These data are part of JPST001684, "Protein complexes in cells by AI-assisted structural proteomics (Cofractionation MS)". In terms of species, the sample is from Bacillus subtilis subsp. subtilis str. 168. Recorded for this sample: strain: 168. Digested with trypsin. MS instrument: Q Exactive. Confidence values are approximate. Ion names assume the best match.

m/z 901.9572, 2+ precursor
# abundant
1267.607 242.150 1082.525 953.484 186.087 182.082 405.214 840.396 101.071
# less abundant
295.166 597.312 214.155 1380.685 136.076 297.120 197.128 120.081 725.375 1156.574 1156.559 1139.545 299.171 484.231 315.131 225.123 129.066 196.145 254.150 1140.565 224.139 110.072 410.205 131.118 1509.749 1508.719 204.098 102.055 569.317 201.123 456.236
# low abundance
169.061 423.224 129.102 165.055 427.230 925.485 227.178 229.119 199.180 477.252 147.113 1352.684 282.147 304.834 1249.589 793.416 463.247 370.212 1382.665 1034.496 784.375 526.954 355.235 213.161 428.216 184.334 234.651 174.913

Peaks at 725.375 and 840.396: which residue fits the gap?
A gap of 115.021 fits aspartate (D), residue mass 115.027.

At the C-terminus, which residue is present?
Tyrosine, i.e. Y.

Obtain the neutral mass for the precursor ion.
From (m/z − 1.00728) × 2 we get 1801.900 Da.

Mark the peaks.
182.082 [y1]; 295.166 [y2]; 423.224 [y3]; 129.066 [b2]; 484.231 [b5]; 597.312 [b6]; 725.375 [b7]; 840.396 [b8]; 953.484 [b9]; 477.252 [b9^2+]; 1082.525 [b10]; 1139.545 [b11]; 1267.607 [b12]; 1380.685 [b13]; 405.214 [y3-18]; 1249.589 [b12-18]; 101.071 [a2]; 456.236 [a5]; 569.317 [a6]; 925.485 [a9]; 186.087 [GQ internal]; 201.123 [DL-28 internal]; 214.155 [LQ-28 internal]; 229.119 [DL internal]; 242.150 [LQ internal]; 297.120 [EGQ-18 internal]; 299.171 [GQI internal]; 315.131 [EGQ internal]; 355.235 [IQI internal]; 370.212 [QIQ internal]; 427.230 [GQIQ internal]; 428.216 [LEGQ internal]; 102.055 [imm(E)]; 110.072 [imm(H)]; 120.081 [imm(F)]; 136.076 [imm(Y)]

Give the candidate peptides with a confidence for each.
1. AGFAHLQDLEGQIQIY | secure

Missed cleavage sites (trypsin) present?
There are none.

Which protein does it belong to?
Lysine--tRNA ligase (lysS, P37477), residues 80 to 95.